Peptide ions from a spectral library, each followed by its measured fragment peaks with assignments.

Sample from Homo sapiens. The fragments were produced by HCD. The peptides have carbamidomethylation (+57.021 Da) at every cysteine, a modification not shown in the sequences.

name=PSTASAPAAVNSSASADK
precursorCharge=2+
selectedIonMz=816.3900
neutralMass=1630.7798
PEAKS
(130.086 1) y1-NH3
(147.113 2) y1
(157.097 6) a2
(167.081 6) b2-H2O
(169.097 2) int AP
(173.092 1) int TA
(185.092 9) b2
(198.944 5)
(198.957 3)
(238.118 3)
(240.134 2) int APA
(242.113 5) int STA-H2O
(250.118 5)
(260.124 1) int STA
(262.140 2) y2
(268.128 17) b3-H2O
(286.139 9) b3
(295.140 1)
(311.170 1) int APAA
(313.150 7)
(321.155 3)
(329.181 3) a4
(339.166 9) b4-H2O
(339.202 4) int PAAV
(357.176 8) b4
(364.160 2)
(380.192 2)
(382.171 3)
(390.176 9)
(400.183 1)
(408.187 9)
(420.208 5) y4
(426.198 8) b5-H2O
(444.207 9) b5
(461.213 4)
(469.240 4)
(479.224 13)
(479.260 1)
(487.250 6) a6
(491.245 4) y5
(497.234 14) b6-H2O
(515.244 6) b6
(540.277 1) int PAAVNS
(559.274 6) y12 2+
(578.277 5) y6
(665.310 8) y7
(680.336 2)
(707.373 3)
(772.464 9)
(779.351 14) y8
(782.476 7)
(878.418 8) y9
(949.455 10) y10
(971.440 6)
(1020.490 6) y11
(1099.538 5) y12-H2O
(1100.522 5) y12-NH3
(1117.545 100) y12
(1188.580 15) y13
(1257.603 1) y14-H2O
(1275.612 17) y14
(1346.654 7) y15
(1447.690 4) y16
(1534.724 3) y17
END
Match confidence: 90%

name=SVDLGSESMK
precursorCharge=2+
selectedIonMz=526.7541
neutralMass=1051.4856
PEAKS
(102.056 2) immonium E
(110.072 1)
(114.092 7)
(115.088 1)
(129.103 5) y1-H2O
(130.087 3) y1-NH3
(136.076 2)
(143.082 2)
(147.114 7) y1
(159.114 100) a2
(185.166 7)
(187.109 27) b2
(199.072 1) int SE-H2O
(201.124 8) int DL-CO
(213.161 2)
(215.104 2) int VD
(217.083 1) int SE
(229.119 3) int DL
(278.154 4) y2
(286.141 1) int DLG
(302.136 21) b3
(343.126 2)
(355.163 1)
(361.136 2) int GSES
(365.187 9) y3
(373.172 1) int DLGS
(416.180 1)
(474.168 1)
(476.220 1) y4-H2O
(484.208 1)
(494.230 3) y4
(571.236 2)
(581.262 5) y5
(589.252 2)
(620.272 2) y6-H2O
(638.284 29) y6
(640.281 1)
(650.338 1)
(650.841 2)
(682.841 2)
(751.369 14) y7
(848.387 4) y8-H2O
(849.378 2)
(866.396 51) y8
END
Match confidence: 99%

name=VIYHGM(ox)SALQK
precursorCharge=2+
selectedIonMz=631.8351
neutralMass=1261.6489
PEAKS
(110.072 68) immonium H
(129.103 100) y1-H2O
(130.087 21) y1-NH3
(136.076 32) immonium Y
(147.113 32) y1
(185.165 88) a2
(195.088 11) int HG
(213.160 58) b2
(239.150 10)
(240.134 16)
(257.162 23) y2-H2O
(258.145 42) y2-NH3
(273.135 27) int YH-CO
(275.172 24) y2
(284.102 13)
(301.130 61) int YH
(388.257 18) y3
(411.147 9)
(412.225 48) y8-CH4SO 2+
(414.213 13) int IYH
(444.225 82) y8 2+
(476.238 18)
(485.292 22) a4
(485.771 14)
(493.757 45) y9-CH4SO 2+
(508.240 20)
(513.284 20) b4
(514.283 32)
(525.756 75) y9 2+
(546.326 12) y5
(549.279 11)
(550.297 12) y10-CH4SO 2+
(557.331 10)
(570.304 13) b5
(582.299 22) y10 2+
(587.801 29)
(599.834 75) p-CH4SO 2+
(613.278 14)
(622.311 26)
(686.384 67) y7-CH4SO
(712.347 13)
(717.342 14) b6
(750.383 96) y7
(776.348 20)
(786.364 16) b7-H2O
(804.372 19) b7
(811.415 16) b8-CH4SO
(823.443 41) y8-CH4SO
(833.481 18)
(857.395 19) b8-H2O
(875.411 33) b8
(887.441 42) y8
(904.404 12)
(924.496 19) b9-CH4SO
(960.505 10) a9
(970.530 11)
(986.506 43) y9-CH4SO
(988.493 34) b9
(1032.474 10)
(1046.510 10)
(1050.504 46) y9
(1052.547 15)
(1115.517 12)
(1116.546 14) b10
END
Match confidence: 99%